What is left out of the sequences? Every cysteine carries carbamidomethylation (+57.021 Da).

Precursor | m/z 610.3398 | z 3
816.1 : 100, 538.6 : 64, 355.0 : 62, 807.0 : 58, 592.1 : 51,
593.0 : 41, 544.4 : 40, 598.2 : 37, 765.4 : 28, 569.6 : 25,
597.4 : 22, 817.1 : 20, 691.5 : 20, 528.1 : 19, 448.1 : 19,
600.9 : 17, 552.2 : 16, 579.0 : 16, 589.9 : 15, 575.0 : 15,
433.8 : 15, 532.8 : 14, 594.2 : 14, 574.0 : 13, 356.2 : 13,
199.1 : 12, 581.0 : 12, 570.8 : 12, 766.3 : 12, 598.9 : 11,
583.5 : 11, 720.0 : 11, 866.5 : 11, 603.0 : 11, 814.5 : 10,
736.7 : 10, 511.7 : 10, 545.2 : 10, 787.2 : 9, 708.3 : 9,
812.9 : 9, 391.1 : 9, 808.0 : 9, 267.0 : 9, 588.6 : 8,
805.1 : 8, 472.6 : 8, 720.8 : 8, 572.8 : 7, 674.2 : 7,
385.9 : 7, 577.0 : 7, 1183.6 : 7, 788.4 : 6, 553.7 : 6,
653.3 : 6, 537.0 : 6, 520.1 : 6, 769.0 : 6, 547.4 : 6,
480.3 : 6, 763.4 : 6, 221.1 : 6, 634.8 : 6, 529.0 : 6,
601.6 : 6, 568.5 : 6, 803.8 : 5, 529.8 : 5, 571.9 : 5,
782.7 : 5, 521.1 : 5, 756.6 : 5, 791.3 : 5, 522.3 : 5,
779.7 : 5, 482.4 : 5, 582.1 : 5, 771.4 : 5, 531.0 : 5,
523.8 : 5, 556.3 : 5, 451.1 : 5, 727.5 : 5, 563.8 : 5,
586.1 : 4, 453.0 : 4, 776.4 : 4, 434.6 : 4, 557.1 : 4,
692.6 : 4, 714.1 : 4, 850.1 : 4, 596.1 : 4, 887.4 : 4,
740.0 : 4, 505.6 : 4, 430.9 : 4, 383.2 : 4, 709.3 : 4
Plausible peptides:
1. VVPADVVVLATGFLGDEK	99%
PTMs: none
Calculated mass: 1827.9982 Da
Mass error: -0.4 ppm
Matched intensity: 31%
Bond coverage: 6 of 17
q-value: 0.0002
Neutral mass: 1827.998 Da
Order not shown by the fragments: P3-A10, F13-L14, D16-K18
Assigned peaks: b2 at 199.1 | y6(2+) at 355.0 | y3 at 391.1 | y8(2+) at 433.8 | y4 at 448.1 | b11(2+) at 532.8 | b14(2+) at 691.5 | y6 at 708.3 | y6+i at 709.3 | b15(2+) at 720.0 | y7 at 765.4 | y7+i at 766.3 | y16-18(2+) at 807.0 | y16(2+) at 816.1 | y8 at 866.5

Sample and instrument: Proteolysis: trypsin. Which fragmentation method? CID. Fragment masses are of low resolution, good to about 0.5 m/z.